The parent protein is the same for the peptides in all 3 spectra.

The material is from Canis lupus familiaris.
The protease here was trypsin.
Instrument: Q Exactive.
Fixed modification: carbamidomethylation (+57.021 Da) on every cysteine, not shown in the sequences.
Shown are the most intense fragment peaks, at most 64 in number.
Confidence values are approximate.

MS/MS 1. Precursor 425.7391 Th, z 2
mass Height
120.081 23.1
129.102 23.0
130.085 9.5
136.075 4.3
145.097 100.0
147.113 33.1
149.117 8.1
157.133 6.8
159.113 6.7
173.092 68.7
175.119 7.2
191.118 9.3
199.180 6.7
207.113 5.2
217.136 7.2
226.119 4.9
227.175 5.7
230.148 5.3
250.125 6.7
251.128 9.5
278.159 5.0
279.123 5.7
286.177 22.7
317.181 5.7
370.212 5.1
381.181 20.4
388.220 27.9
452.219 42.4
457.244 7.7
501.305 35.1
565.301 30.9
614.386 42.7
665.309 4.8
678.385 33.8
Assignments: {"129.102": "y(1)-H2O", "130.085": "y(1)-NH3", "145.097": "a(2)", "147.113": "y(1)", "173.092": "b(2)", "199.180": "internal LL-CO", "227.175": "internal LL", "230.148": "y(2)-CH4SO", "286.177": "b(3)", "317.181": "y(3)-CH4SO", "381.181": "y(3)", "388.220": "y(4)-CH4SO", "452.219": "y(4)", "501.305": "y(5)-CH4SO", "565.301": "y(5)", "614.386": "y(6)-CH4SO", "678.385": "y(6)"}
Likeliest peptide: TALLASM(ox)K [99%]

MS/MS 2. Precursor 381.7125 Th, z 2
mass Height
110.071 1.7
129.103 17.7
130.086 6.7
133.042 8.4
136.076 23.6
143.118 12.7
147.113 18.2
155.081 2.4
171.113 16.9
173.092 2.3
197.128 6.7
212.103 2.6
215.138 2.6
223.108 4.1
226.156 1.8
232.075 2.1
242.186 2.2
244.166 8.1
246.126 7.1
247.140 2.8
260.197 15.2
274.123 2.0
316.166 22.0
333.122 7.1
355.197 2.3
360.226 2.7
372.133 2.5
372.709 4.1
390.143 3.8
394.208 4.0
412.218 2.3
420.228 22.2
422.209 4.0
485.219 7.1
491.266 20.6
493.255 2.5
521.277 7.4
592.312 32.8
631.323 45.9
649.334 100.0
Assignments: {"129.103": "y(1)-H2O", "130.086": "y(1)-NH3", "133.042": "immonium C(cam)", "143.118": "a(2)", "147.113": "y(1)", "155.081": "internal TA-H2O", "171.113": "b(2)", "173.092": "internal TA", "232.075": "internal AC", "242.186": "y(2)-H2O", "244.166": "a(3)", "246.126": "internal CL-CO", "260.197": "y(2)", "274.123": "internal CL", "316.166": "y(6)-H2O 2+", "333.122": "internal TAC", "372.709": "precursor-H2O 2+", "390.143": "internal GTAC", "420.228": "y(3)", "485.219": "b(5)-H2O", "491.266": "y(4)", "592.312": "y(5)", "631.323": "y(6)-H2O", "649.334": "y(6)"}
Likeliest peptide: LGTACLK [99%]

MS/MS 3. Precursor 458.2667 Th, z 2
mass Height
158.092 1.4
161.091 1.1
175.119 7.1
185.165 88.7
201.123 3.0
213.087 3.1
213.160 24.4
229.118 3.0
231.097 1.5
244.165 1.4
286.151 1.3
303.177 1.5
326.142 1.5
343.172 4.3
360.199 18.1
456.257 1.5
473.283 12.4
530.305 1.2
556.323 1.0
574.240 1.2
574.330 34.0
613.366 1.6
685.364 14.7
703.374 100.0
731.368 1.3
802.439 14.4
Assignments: {"158.092": "y(1)-NH3", "175.119": "y(1)", "185.165": "a(2)", "201.123": "internal VE-CO", "213.087": "internal ET-H2O", "213.160": "b(2)", "229.118": "internal VE", "231.097": "internal ET", "286.151": "y(2)-NH3", "303.177": "y(2)", "343.172": "y(3)-NH3", "360.199": "y(3)", "456.257": "y(4)-NH3", "473.283": "y(4)", "574.330": "y(5)", "685.364": "y(6)-H2O", "703.374": "y(6)", "802.439": "y(7)"}
Likeliest peptide: LVETLGQR [99%]

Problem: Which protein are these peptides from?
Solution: Transcobalamin-2 (TCN2, A0A8C0TJF2).

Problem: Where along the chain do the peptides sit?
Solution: LVETLGQR (30-37), LGTACLK (268-274), TALLASMK (277-284).

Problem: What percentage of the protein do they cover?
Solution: 5% of the sequence (23 out of 450 residues).